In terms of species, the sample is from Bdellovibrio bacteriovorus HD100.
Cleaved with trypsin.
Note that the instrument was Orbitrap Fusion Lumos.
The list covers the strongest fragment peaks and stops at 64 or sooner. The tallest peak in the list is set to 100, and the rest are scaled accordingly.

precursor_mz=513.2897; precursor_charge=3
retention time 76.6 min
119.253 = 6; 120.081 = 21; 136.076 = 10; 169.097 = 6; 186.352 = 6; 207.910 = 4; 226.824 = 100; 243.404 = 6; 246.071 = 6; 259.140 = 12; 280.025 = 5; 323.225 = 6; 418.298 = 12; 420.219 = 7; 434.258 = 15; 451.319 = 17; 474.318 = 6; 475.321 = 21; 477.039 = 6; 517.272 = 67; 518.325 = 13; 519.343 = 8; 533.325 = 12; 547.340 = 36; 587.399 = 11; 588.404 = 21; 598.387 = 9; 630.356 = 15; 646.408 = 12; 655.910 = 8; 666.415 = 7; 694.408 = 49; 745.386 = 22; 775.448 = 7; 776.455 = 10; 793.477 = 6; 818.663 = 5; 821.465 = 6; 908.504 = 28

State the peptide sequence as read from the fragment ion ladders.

The precursor is at m/z 513.2897, its charge is 3+, and its neutral mass is 1536.847 Da.

The y ions, taken from the C-terminus, build up from water plus a proton (19.018):
y ion 420.219: +401.201 = a gap that this step does not resolve
y ion 517.272: +97.053 = P
y ion 630.356: +113.084 = L/I
y ion 745.386: +115.030 = D
Whole peptide (MH+) minus the last y ion: 792.47 = a gap that this step does not resolve

b series, reading in from the N-terminus, initial value a proton (1.007):
b1 418.298: +417.291 = L/I with the terminal +304.21
b2 547.340: +129.042 = E
b3 694.408: +147.068 = F
b4 793.477: +99.069 = V
b5 908.504: +115.027 = D

Together the steps give [+304.2071]-LEFVDLP<gap 401.201>, with each open stretch written as its mass. I and L are not distinguished.

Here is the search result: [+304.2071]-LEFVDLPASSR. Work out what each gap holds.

401.201: ASSR, 401.202 by calculation
Calculated mass 1536.847 Da; observed 1536.847 Da.

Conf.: 99%
Fragment matches:
120.081,immonium F
169.097,int. PA
259.140,y5(2+)
418.298,b1
420.219,y4
517.272,y5
519.343,a2
547.340,b2
630.356,y6
666.415,a3
694.408,b3
745.386,y7
793.477,b4
908.504,b5